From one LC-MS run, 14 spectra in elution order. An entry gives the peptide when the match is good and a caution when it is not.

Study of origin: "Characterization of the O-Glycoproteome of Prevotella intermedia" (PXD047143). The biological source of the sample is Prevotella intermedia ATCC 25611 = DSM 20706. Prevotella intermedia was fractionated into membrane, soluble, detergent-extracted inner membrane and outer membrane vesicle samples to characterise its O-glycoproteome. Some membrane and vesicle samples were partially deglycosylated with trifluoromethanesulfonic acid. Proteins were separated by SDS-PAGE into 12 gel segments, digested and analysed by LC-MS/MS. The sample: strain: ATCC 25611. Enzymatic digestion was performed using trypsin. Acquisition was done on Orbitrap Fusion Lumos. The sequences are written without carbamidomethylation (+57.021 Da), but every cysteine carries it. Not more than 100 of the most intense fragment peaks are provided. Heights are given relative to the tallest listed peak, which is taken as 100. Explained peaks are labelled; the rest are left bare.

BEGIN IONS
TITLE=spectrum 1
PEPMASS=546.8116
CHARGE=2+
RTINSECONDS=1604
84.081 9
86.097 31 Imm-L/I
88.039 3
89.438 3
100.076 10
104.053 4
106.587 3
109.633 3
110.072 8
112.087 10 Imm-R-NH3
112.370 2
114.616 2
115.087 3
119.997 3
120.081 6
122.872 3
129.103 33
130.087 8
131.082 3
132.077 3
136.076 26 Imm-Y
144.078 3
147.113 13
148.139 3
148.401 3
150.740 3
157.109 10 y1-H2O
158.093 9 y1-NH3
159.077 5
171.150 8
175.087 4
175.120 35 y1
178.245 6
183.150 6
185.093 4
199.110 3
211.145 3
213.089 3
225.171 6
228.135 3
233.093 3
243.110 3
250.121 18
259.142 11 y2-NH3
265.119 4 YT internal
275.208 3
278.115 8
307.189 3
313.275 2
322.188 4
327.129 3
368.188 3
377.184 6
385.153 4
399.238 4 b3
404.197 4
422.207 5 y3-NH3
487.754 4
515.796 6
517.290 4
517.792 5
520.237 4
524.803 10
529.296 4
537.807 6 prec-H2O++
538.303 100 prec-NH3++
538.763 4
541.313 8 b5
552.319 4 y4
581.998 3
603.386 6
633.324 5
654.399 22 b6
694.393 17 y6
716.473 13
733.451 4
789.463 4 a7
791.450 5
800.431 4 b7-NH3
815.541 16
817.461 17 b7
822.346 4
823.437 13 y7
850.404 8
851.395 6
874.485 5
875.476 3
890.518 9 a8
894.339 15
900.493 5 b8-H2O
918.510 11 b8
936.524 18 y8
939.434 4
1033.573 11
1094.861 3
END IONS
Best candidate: RLEAALYTR (secure)
Further peaks fit a co-eluting peptide: NYVITLNKK, 2+, precursor 546.82. Ions: y1 147.11, y2 275.21, b2 278.12, b3 377.18, y5 603.39, y6 716.47, y7 815.54

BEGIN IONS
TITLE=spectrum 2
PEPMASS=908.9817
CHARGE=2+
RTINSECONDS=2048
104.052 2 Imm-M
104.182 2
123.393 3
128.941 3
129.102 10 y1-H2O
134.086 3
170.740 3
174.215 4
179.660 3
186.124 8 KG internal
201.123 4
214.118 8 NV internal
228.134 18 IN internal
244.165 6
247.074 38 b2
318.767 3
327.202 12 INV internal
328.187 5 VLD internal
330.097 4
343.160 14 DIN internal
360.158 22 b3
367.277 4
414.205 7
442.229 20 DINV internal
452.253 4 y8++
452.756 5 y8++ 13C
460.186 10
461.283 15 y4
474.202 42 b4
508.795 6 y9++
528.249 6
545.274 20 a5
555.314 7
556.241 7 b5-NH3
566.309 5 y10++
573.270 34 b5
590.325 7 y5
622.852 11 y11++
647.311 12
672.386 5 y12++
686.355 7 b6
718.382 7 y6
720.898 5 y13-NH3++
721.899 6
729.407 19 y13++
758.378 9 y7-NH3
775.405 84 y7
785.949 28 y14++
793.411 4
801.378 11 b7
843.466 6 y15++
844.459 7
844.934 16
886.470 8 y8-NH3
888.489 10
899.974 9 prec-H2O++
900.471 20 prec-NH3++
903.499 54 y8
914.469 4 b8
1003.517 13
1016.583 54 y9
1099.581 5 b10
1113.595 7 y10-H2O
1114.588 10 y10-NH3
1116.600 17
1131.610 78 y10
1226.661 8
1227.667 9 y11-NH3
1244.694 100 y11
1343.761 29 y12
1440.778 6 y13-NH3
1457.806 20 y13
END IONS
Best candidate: MDINVLDIKGQETGRK (secure)

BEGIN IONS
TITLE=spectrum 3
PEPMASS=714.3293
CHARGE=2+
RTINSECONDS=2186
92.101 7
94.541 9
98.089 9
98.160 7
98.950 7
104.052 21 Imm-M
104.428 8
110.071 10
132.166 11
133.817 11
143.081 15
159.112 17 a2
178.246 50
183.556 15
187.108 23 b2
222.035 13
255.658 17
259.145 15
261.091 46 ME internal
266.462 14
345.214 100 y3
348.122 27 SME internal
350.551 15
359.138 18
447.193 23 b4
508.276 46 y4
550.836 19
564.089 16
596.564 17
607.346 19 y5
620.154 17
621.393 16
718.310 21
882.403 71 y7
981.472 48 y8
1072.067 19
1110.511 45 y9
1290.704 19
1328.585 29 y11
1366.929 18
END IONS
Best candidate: VSMEVCDVYPTK (secure)

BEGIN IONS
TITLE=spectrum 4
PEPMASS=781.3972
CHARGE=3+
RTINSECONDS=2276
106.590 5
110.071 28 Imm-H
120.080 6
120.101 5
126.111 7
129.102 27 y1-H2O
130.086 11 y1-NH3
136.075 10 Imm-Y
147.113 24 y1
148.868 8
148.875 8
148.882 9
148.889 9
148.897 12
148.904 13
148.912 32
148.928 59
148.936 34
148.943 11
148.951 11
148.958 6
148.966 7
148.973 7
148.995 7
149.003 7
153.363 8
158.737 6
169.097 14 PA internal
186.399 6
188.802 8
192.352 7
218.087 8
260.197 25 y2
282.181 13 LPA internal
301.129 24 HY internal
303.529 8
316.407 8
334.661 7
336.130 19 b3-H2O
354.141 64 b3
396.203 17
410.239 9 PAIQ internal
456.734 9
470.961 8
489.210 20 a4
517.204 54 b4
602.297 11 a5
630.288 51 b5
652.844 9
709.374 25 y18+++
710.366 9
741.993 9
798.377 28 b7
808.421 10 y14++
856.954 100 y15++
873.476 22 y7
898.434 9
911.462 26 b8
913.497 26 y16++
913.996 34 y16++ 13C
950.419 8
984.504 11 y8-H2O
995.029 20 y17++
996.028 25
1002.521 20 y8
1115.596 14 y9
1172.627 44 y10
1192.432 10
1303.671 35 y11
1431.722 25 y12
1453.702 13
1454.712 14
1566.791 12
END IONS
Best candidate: SEHYLPAIQMGIEEQRAEIK (secure)

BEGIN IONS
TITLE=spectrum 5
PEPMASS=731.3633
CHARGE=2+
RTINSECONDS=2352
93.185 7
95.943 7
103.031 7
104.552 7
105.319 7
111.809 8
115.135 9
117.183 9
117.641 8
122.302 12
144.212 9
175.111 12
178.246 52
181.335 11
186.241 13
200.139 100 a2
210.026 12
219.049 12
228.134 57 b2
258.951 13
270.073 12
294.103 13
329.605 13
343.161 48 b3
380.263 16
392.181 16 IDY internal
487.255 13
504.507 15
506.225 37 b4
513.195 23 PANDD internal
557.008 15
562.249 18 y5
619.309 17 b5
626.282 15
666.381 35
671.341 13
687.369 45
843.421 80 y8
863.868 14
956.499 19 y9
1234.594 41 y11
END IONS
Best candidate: NIDYIIPANDDAK (probable)

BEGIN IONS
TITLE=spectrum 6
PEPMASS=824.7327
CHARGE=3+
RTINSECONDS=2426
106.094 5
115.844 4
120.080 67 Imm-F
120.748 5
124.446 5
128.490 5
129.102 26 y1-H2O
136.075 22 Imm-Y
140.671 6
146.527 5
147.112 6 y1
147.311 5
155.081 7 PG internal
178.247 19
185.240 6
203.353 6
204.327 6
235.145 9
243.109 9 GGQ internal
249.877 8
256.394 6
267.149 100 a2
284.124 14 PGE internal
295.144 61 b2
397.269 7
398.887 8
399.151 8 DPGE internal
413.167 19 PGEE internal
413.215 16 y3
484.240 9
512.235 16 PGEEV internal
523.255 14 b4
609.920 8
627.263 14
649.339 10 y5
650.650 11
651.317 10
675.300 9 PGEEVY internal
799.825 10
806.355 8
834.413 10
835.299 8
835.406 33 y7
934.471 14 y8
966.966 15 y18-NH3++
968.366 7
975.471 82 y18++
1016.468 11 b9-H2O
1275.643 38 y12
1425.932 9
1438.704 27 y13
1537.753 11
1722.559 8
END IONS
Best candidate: FFIDPGEEVYGGQVVGEHVHEK (probable)

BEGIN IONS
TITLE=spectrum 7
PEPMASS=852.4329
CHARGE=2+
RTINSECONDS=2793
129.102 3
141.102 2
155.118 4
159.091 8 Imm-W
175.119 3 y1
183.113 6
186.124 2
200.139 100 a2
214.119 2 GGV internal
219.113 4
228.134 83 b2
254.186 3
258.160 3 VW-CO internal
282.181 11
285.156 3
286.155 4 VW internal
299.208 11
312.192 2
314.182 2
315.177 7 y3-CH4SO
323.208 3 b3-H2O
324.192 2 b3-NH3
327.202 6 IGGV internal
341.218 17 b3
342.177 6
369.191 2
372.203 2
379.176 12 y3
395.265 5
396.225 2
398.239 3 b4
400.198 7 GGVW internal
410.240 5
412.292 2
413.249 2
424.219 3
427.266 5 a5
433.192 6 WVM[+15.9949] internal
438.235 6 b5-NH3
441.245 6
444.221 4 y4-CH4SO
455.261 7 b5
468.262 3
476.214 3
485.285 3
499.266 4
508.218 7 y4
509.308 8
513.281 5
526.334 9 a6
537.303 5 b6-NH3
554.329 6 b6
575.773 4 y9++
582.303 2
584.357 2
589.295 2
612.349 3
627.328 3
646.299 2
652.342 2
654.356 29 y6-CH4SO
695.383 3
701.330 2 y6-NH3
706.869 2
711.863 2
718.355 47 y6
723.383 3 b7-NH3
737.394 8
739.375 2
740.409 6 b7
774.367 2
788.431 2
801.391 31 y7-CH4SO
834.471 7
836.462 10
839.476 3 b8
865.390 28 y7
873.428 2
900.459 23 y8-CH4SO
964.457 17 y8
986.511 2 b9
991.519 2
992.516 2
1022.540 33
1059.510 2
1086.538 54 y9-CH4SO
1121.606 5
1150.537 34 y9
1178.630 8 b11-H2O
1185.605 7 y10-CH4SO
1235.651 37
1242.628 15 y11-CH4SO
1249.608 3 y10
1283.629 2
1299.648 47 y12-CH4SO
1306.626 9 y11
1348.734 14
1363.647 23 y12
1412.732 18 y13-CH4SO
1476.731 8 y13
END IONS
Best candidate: NIIGGVWVM[+15.9949]PIEGM[+15.9949]R (secure)

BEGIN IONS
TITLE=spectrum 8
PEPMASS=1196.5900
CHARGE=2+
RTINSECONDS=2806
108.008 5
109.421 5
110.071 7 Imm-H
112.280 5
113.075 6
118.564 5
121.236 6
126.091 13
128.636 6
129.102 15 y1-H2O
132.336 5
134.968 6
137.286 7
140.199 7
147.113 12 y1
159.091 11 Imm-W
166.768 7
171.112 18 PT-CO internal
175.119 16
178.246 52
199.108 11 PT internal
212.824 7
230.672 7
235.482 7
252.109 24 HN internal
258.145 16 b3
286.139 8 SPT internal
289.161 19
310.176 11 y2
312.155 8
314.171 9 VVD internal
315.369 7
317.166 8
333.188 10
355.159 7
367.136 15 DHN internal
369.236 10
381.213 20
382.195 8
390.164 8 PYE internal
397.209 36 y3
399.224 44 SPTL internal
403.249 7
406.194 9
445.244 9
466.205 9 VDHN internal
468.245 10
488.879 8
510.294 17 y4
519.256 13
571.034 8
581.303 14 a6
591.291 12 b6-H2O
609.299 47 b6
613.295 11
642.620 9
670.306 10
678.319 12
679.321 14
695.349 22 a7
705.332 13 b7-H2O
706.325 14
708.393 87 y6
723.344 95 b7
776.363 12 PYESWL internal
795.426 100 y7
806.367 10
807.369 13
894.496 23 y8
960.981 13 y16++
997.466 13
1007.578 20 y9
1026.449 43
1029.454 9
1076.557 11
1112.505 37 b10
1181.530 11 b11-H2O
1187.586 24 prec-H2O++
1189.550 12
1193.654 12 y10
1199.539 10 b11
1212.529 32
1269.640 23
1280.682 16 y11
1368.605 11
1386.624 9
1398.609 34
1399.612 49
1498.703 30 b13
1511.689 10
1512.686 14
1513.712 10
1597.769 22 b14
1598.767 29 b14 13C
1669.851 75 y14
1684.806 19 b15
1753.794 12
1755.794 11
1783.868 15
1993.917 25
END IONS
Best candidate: TGVVDHNPYESWLVSPTLSYK (secure)

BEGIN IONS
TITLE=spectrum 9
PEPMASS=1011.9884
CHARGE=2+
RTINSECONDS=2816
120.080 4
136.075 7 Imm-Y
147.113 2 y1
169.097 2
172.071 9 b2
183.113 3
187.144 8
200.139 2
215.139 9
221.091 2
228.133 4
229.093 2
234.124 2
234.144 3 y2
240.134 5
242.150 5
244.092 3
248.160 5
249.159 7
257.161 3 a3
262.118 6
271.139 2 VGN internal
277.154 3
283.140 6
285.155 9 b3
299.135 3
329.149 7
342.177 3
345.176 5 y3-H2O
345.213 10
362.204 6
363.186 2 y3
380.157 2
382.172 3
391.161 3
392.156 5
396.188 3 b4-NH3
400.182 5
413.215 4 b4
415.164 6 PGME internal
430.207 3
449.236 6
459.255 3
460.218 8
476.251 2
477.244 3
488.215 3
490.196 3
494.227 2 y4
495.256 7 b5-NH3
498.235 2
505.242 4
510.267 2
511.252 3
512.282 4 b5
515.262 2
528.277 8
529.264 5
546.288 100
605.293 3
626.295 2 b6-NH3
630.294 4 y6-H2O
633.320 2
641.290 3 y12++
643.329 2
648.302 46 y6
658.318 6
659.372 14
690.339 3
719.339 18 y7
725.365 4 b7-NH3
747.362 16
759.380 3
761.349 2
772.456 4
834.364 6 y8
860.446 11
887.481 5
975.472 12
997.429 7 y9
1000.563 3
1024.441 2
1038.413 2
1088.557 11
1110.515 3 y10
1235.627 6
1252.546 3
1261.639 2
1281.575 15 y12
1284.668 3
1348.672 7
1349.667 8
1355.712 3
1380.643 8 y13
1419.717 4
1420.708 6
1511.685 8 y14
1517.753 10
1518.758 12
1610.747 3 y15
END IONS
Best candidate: GNLQVMVGNLYDAPGMESK (secure)
Further peaks fit a co-eluting peptide: LYGGNPANFLDIGGSSNPTK, 2+, precursor 1011.50. Ions: y2 248.16, b2 277.15, y3 345.21, y4 459.26, b5 505.24, y5 546.29, y6 633.32, y7 690.34, y8 747.36, y9 860.45, y10 975.47, y11 1088.56, y12 1235.63, y13 1349.67, y14 1420.71, y15 1517.75

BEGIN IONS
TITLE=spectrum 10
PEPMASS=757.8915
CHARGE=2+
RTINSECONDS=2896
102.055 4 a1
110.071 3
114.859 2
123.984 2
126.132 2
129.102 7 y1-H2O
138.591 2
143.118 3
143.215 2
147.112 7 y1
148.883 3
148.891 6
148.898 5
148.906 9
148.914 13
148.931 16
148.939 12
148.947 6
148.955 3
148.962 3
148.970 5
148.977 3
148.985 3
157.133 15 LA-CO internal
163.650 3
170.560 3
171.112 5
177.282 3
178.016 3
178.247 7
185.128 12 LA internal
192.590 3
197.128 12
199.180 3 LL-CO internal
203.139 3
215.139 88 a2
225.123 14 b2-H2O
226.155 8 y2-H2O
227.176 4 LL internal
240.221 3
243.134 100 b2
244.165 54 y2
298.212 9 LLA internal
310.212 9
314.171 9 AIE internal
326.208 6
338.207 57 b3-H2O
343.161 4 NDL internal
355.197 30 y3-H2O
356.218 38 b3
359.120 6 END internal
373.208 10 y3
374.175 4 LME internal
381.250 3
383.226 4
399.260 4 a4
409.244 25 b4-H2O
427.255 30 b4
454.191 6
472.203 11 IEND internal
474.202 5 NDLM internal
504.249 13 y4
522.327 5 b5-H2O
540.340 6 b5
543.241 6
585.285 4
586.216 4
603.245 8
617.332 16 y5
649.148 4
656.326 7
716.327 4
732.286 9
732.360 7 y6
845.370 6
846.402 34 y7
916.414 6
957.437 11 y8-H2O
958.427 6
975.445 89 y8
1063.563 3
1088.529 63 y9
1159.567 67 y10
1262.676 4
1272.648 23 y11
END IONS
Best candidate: ELLAIENDLMEPK (secure)

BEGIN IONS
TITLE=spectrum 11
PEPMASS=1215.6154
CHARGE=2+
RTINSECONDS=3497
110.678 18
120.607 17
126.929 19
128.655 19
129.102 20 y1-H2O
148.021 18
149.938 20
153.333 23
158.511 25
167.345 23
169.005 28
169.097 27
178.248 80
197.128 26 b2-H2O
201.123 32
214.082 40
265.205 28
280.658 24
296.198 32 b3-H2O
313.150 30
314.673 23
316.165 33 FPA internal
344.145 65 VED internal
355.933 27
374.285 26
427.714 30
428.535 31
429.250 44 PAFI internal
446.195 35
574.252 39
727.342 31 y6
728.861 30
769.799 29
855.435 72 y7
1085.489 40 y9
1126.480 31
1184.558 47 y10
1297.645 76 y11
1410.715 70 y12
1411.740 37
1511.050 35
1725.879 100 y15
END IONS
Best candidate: ITVEDFPAFILVDDKGNDFFK (probable)

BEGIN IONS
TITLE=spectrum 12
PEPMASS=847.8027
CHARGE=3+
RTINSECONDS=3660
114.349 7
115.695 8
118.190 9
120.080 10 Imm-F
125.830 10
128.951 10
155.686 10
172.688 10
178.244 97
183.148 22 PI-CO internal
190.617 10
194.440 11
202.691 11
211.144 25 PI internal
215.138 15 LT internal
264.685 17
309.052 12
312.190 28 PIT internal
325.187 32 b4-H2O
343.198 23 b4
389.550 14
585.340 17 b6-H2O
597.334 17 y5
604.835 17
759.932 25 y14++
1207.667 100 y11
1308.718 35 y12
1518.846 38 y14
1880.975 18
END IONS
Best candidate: AGLTLFLGSYPITPATDILHELAK (uncertain)

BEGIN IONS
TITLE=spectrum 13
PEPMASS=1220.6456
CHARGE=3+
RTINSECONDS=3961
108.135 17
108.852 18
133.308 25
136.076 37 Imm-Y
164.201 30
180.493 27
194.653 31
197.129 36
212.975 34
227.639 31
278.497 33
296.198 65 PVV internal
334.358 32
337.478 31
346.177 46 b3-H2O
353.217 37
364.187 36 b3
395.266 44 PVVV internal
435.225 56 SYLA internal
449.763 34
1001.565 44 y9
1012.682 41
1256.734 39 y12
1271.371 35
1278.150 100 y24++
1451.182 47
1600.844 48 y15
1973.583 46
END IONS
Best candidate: ISYLAPVVVYPGQDEMLALTENALAALEGKQEVK (uncertain)

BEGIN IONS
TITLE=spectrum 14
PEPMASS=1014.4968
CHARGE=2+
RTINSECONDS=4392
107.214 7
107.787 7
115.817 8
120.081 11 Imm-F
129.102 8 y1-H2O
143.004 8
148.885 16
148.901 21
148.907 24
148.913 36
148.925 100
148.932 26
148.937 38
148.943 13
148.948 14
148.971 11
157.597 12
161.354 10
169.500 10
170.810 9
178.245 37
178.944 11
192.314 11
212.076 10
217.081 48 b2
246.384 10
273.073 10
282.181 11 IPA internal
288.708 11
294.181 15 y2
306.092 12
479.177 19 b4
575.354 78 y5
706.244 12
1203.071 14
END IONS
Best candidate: SEFDITEM[+15.9949]LEEIPALFK (probable)